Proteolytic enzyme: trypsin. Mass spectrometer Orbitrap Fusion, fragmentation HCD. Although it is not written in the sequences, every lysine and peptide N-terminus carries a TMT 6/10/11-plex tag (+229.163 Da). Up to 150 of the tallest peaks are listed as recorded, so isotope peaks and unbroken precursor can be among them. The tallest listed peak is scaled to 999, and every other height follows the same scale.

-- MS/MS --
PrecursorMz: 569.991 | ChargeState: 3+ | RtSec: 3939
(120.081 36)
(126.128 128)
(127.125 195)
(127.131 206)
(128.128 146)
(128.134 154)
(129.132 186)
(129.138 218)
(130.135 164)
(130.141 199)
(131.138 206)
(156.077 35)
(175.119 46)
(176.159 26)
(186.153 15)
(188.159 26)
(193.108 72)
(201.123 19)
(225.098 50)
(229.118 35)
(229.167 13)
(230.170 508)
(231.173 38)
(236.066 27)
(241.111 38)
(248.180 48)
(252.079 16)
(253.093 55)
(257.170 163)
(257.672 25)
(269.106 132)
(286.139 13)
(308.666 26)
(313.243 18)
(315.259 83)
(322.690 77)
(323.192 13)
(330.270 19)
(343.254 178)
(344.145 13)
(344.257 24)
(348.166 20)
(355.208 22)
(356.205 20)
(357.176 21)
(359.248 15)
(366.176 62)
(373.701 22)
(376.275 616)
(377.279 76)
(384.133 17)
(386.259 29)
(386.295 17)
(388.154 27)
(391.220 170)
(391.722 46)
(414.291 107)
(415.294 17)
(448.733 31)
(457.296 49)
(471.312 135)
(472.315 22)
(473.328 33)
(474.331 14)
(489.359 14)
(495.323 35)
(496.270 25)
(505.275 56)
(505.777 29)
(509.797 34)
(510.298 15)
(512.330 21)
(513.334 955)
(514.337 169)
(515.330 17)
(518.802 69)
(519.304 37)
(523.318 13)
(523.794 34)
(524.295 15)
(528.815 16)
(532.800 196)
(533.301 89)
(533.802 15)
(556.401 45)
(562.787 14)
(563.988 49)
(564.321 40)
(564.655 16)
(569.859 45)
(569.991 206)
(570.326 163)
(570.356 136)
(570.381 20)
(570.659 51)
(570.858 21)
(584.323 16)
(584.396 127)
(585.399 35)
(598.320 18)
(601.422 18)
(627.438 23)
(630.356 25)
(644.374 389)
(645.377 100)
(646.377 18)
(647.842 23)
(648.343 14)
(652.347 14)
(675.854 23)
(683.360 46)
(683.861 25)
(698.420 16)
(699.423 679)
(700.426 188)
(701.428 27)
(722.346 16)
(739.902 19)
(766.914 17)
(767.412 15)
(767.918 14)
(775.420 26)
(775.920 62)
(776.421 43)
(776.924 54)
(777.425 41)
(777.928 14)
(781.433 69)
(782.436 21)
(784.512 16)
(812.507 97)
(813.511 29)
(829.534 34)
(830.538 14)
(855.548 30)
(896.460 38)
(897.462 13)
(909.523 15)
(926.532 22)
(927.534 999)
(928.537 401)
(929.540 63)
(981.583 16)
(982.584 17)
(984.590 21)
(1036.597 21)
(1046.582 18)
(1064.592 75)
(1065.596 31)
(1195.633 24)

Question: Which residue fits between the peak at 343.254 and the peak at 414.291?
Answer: For a gap of 71.037, the match is alanine (A), with residue mass 71.037.

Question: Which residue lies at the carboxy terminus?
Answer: K = lysine.

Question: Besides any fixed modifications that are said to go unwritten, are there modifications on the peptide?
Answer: None.

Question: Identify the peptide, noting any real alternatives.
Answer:
* LAGLDLDHMHK - near certain

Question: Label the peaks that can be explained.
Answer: y1 +K 376.275, y2 +H 513.334, y2 2+ 257.170, y3 +M 644.374, y3 2+ 322.690, y4 +H 781.433, y4 2+ 391.220, y5 +D 896.460, y5 2+ 448.733, y6 2+ +L 505.275, y7 2+ +D 562.787, y9 2+ +GL 647.842, y10 2+ +A 683.360, b1 +L 343.254, b2 +A 414.291, b3 +G 471.312, b4 +L 584.396, b5 +D 699.423, b6 +L 812.507, b7 +D 927.534, b8 +H 1064.592, b8 2+ 532.800, b9 +M 1195.633, b9 2+ 598.320, y1-NH3 359.248, y2-H2O 495.323, y6-H2O 2+ 496.270, b7-H2O 909.523, b8-H2O 1046.582, b8-H2O 2+ 523.794, a1 315.259, a2 386.295, a4 556.401, a6 784.512, a8 1036.597, precursor-H2O 3+ 563.988, precursor 3+ 569.991, int(LD-CO) 201.123, int(DH-CO) 225.098, int(LD) 229.118, int(HM-CO) 241.111, int(DH) 253.093, int(HM) 269.106, int(GLD) 286.139, int(DLD) 344.145, int(AGLD) 357.176, int(LDH) 366.176, int(DHM) 384.133, tag ion 230.170, reporter 126.128, reporter 127.125, reporter 127.131, reporter 128.128, reporter 128.134, reporter 129.132, reporter 129.138, reporter 130.135, reporter 130.141, reporter 131.138, tag ion isotope 231.173, y2 2+ isotope 257.672, y3 2+ isotope 323.192, b1 isotope 344.257, y1 isotope 377.279, y4 2+ isotope 391.722, b2 isotope 415.294, b3 isotope 472.315, y6 2+ isotope 505.777, y2 isotope 514.337, b8-H2O 2+ isotope 524.295, b8 2+ isotope 533.301, b8 2+ 2nd isotope 533.802, precursor-H2O 3+ isotope 564.321, precursor-H2O 3+ 2nd isotope 564.655, precursor 3+ isotope 570.326, precursor 3+ 2nd isotope 570.659, b4 isotope 585.399, y3 isotope 645.377, y3 2nd isotope 646.377, y9 2+ isotope 648.343, y10 2+ isotope 683.861, b5 isotope 700.426, b5 2nd isotope 701.428, y4 isotope 782.436, b6 isotope 813.511, y5 isotope 897.462, b7 isotope 928.537, b7 2nd isotope 929.540, b8 isotope 1065.596

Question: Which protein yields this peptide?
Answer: IP12379p (Q29QT8), residues 160 to 170 (not unique: other genes encoding it, 1).

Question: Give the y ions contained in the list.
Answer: y1, y2, y3, y4, y5, y6, y7, y9 and y10.